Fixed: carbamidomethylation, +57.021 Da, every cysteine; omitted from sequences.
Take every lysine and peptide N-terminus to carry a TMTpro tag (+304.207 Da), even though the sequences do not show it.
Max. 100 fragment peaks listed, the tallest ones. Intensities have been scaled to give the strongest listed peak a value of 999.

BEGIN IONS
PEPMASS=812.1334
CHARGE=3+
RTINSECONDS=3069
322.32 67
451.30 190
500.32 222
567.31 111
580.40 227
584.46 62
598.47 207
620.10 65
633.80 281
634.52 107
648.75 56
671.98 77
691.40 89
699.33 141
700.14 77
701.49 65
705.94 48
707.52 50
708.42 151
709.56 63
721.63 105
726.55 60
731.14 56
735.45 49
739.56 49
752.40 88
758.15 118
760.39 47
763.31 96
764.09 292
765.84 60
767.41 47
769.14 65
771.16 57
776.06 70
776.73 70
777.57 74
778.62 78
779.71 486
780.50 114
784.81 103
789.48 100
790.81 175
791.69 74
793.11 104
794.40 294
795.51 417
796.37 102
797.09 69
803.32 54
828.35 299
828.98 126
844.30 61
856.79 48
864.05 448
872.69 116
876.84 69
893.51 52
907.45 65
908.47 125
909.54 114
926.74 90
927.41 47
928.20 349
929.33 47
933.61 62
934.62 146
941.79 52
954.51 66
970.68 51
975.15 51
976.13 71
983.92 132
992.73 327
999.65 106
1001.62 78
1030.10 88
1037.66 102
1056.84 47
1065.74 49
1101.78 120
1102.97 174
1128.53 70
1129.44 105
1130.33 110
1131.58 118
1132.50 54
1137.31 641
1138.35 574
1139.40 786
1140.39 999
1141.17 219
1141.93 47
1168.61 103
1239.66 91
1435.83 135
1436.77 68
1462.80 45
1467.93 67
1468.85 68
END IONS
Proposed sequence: YVKPVAMEEAQEK [firm, 99%]
Mods: only the fixed ones
Formula: C91[13C]21H183N19[15N]6O31S
Explained intensity: 33%
Bond coverage: 10 of 12
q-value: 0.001
Protein's organism: Homo sapiens
Observed mass: 2433.378 Da
Specificity: one end was not made by the enzyme
Order not shown by the fragments: Y1-V2, P4-V5
Peak identities: [(451.30, "y1 +K"), (580.40, "y2 +E"), (708.42, "y3 +Q"), (779.71, "y4 +A"), (908.47, "y5 +E"), (1037.66, "y6 +E"), (1168.61, "y7 +M"), (1239.66, "y8 +A"), (1435.83, "y10 +PV"), (934.62, "y11²⁺ +K"), (567.31, "b2 +YV"), (999.65, "b3 +K"), (500.32, "b3²⁺"), (598.47, "b5²⁺ +PV"), (633.80, "b6²⁺ +A"), (699.33, "b7²⁺ +M"), (764.09, "b8²⁺ +E"), (828.35, "b9²⁺ +E"), (864.05, "b10²⁺ +A"), (928.20, "b11²⁺ +Q"), (992.73, "b12²⁺ +E"), (709.56, "y3 iso1"), (1436.77, "y10 iso1")]

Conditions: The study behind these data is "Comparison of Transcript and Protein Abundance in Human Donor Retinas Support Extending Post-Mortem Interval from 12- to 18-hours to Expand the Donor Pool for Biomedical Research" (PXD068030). The sample comes from Homo sapiens. Sample details: material: retina (macular punch inferior to fovea); mixed in multiplex: post-mortem interval 12 h and 18 h, 7 donors; fraction: high pH fraction 27% acetonitrile. Proteolysis was carried out with trypsin. Recorded with CID fragmentation (instrument: Orbitrap Eclipse). Fragment m/z values are accurate only to about 0.5.